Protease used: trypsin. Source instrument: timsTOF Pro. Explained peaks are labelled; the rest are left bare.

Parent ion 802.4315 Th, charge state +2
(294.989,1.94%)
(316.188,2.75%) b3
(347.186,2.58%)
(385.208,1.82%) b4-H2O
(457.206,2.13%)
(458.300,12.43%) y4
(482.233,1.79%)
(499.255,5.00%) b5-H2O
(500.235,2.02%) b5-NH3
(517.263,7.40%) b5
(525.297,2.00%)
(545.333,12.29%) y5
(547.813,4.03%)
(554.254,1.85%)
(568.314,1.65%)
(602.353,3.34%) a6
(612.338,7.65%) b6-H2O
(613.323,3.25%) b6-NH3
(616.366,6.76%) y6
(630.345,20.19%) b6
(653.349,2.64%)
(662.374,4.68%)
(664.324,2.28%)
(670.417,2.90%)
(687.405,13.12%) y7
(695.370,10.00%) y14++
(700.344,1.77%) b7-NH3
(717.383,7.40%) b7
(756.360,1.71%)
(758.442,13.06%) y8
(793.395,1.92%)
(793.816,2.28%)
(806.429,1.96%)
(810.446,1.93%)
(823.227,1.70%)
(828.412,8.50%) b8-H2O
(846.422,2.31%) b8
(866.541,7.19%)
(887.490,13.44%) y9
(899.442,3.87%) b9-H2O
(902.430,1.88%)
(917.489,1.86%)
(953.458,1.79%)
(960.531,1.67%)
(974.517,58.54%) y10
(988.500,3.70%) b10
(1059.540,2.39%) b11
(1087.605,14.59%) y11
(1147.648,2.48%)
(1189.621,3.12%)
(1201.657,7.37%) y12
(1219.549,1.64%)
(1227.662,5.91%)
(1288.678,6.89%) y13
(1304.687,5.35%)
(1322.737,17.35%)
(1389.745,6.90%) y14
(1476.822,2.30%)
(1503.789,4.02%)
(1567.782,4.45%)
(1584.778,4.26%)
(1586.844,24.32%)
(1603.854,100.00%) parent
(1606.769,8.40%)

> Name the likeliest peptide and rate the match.
TLTSNISEAAASPTLK
Posterior probability: 99%
Other contenders: n/a